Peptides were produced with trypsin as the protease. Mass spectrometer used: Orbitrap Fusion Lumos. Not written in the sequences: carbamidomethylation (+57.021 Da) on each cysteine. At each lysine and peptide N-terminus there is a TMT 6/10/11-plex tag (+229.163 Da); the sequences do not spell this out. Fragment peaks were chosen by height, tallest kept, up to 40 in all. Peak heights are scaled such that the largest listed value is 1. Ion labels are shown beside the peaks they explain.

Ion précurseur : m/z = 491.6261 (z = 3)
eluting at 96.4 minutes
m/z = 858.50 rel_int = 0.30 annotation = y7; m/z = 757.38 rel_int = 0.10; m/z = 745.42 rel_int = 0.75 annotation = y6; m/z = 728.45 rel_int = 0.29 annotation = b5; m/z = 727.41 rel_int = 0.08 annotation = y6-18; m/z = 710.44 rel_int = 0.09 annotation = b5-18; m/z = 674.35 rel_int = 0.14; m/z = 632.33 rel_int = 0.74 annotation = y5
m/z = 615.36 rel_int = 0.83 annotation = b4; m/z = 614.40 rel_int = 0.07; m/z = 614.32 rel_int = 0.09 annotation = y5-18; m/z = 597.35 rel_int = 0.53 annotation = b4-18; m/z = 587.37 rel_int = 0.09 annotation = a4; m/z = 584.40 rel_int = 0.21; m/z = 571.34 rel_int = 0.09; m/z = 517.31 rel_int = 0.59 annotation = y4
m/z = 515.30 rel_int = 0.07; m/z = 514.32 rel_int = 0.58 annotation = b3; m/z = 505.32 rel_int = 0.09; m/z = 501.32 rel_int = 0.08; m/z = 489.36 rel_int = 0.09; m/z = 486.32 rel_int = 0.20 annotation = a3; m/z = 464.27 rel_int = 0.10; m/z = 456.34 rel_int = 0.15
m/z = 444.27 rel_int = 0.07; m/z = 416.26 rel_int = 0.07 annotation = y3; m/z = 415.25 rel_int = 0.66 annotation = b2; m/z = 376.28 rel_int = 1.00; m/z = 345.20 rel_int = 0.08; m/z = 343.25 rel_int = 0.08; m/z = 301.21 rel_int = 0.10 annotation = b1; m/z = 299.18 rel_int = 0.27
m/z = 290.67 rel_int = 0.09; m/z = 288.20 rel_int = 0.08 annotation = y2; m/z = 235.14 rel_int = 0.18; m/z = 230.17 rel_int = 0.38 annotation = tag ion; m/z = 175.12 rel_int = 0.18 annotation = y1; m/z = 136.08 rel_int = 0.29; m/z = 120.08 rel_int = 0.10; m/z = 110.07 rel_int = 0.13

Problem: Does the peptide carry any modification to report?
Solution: No, nothing to report.

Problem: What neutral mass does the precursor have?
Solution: 1471.856 Da, calculated as (m/z − 1.00728) × 3.

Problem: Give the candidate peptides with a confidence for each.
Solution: ANVTILDTQIR, very strong

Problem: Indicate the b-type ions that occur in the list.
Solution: b1, b2, b3, b4 and b5.

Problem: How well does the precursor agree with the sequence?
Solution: The calculated m/z is 491.6260, so the error is +0.2 ppm.